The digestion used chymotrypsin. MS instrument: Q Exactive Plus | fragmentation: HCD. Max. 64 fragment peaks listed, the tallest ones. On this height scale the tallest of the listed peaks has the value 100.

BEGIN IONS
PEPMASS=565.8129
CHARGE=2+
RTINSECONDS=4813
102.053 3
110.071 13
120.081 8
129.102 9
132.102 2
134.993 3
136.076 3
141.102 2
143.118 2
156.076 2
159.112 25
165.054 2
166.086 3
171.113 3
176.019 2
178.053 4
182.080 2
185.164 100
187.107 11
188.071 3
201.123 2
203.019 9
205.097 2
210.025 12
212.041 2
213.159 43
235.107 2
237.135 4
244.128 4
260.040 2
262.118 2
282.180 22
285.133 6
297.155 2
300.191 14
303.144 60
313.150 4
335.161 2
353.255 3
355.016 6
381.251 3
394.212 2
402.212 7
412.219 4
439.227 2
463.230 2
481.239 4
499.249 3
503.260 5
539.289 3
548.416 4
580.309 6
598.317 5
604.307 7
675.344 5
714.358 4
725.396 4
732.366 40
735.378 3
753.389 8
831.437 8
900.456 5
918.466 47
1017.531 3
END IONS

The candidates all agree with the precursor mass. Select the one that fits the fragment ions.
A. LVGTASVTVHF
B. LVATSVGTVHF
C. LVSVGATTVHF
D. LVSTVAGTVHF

Choose C, LVSVGATTVHF. Matched ions (b and y): 7 for A, 7 for B, 12 for C and 9 for D.

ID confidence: very strong
Ion assignments: 166.086 y_1; 303.144 y_2; 402.212 y_3; 503.260 y_4; 604.307 y_5; 675.344 y_6; 732.366 y_7; 831.437 y_8; 918.466 y_9; 1017.531 y_10; 213.159 b_2; 300.191 b_3; 285.133 y_2-H2O; 714.358 y_7-H2O; 900.456 y_9-H2O; 282.180 b_3-H2O; 381.251 b_4-H2O; 185.164 a_2; 159.112 internal-VS-CO; 187.107 internal-VS; 201.123 internal-TV; 237.135 internal-VH; 244.128 internal-SVG; 439.227 internal-TTVH; 110.071 imm H; 120.081 imm F